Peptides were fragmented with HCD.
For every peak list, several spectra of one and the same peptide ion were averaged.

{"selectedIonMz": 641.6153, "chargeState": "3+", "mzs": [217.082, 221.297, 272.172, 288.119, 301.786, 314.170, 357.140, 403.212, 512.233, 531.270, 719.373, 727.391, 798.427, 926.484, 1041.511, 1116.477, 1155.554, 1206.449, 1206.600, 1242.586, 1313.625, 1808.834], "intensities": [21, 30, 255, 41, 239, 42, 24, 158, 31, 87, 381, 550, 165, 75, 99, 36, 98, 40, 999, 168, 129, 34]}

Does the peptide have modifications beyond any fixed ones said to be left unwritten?
Yes. Reportable: phosphorylation on S4.

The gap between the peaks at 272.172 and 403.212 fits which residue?
Here the gap is 131.040, a match for methionine (M) with its residue mass of 131.040.

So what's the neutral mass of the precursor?
Mass (neutral) 1921.824 Da, computed as (m/z − 1.00728) × 3.

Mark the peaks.
y2 +PR at 272.17, y3 +M at 403.21, y4 +Q at 531.27, y6 +PV at 727.39, y7 +A at 798.43, y8 +Q at 926.48, y9 +D at 1041.51, y10 +N at 1155.55, y11 +S at 1242.59, y12 +A at 1313.63, b3 +LAE at 314.17, b5-H3PO4 at 512.23, int. EAS at 288.12

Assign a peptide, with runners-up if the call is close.
LAES[Phospho]EASNDQAPVQMPR (0.95)

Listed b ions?
b3.

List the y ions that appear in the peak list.
y2, y3, y4, y6, y7, y8, y9, y10, y11 and y12.

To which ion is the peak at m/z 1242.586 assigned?
What appears at m/z 1242.586 is y11, namely the last 11 residues (SNDQAPVQMPR), charge 1+.